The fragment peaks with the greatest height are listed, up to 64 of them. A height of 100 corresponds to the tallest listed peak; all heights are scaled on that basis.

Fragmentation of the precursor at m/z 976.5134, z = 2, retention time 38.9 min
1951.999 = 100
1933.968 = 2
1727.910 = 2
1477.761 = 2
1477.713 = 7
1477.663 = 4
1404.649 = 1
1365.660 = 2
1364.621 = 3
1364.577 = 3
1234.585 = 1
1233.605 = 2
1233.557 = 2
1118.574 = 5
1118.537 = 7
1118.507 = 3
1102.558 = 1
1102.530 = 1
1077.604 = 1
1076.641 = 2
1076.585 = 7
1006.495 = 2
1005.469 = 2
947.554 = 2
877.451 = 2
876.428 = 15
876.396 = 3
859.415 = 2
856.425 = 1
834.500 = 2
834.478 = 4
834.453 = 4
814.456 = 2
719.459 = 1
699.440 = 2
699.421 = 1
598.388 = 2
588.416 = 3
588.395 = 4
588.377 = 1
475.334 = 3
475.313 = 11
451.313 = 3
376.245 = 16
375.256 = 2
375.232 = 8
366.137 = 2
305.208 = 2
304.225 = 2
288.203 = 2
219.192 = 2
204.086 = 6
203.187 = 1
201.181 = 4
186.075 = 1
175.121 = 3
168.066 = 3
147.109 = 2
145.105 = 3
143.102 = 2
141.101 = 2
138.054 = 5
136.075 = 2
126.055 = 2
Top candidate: [+304.2054]-AVLMDLEPGTMDSIR, 0.65; else [+304.2054]-AVLMDLEPGTMDSLR, 0.35
Observed mass: 1951.012 Da
Peak labels, assuming the first: 175.12 -> y1 | 288.20 -> y2 | 375.23 -> y3 | 376.25 -> b1 | 475.31 -> b2 | 588.40 -> b3 | 834.48 -> b5 | 876.43 -> y8 | 947.55 -> b6 | 1005.47 -> y9 | 1076.59 -> b7 | 1118.54 -> y10 | 1233.56 -> y11 | 1364.62 -> y12 | 1477.71 -> y13 | 1952.00 -> p

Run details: The sample derives from Arachis hypogaea. Conditions of this sample: run type: fraction series; material: shell; extract: high-pH reversed-phase peptide fraction; itraq channels: mixed treatment conditions. For digestion, trypsin was used. Instrument used: TripleTOF 5600.